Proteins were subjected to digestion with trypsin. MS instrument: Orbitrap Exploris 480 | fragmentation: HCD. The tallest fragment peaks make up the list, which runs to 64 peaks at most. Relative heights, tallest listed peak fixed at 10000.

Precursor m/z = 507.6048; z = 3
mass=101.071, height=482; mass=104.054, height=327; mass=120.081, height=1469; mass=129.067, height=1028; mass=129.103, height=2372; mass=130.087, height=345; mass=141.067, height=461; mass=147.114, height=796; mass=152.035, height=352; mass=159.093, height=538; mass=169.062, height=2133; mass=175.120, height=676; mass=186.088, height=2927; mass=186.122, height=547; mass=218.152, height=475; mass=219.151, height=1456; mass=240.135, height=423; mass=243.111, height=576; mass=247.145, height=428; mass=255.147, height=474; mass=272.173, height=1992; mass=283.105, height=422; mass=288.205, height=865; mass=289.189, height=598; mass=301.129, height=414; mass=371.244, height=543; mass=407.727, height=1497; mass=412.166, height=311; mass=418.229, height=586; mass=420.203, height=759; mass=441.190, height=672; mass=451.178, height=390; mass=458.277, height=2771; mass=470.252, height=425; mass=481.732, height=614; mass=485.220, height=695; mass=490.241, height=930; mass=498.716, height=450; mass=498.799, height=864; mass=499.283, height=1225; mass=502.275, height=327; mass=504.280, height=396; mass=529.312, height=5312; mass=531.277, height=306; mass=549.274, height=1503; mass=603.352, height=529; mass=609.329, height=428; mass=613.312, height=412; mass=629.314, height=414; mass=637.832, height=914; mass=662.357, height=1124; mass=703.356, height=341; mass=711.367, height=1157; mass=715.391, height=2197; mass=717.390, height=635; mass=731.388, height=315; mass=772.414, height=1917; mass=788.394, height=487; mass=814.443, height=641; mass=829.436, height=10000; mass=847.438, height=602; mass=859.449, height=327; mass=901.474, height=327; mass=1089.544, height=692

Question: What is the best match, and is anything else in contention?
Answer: VFGKGNAGQIMEAAK
Est. probability: 0.99
Runners-up: nothing close

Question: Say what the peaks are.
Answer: 101.071 -> imm(Q), 104.054 -> imm(M), 120.081 -> imm(F), 129.103 -> y(1)-H2O, 130.087 -> y(1)-NH3, 147.114 -> y(1), 218.152 -> y(2), 219.151 -> a(2), 247.145 -> b(2), 289.189 -> y(3), 418.229 -> y(4), 549.274 -> y(5), 629.314 -> y(13)-NH3++, 637.832 -> y(13)++, 662.357 -> y(6), 711.367 -> y(14)++, 731.388 -> b(8), 829.436 -> y(8)-H2O, 847.438 -> y(8), 859.449 -> b(9), 1089.544 -> y(11)
Probable second peptide in the scan: GQGGWASVPR/2 at m/z 507.76, with 175.120 -> y(1), 186.088 -> b(2), 243.111 -> b(3), 272.173 -> y(2), 371.244 -> y(3), 458.277 -> y(4), 529.312 -> y(5), 715.391 -> y(6), 772.414 -> y(7)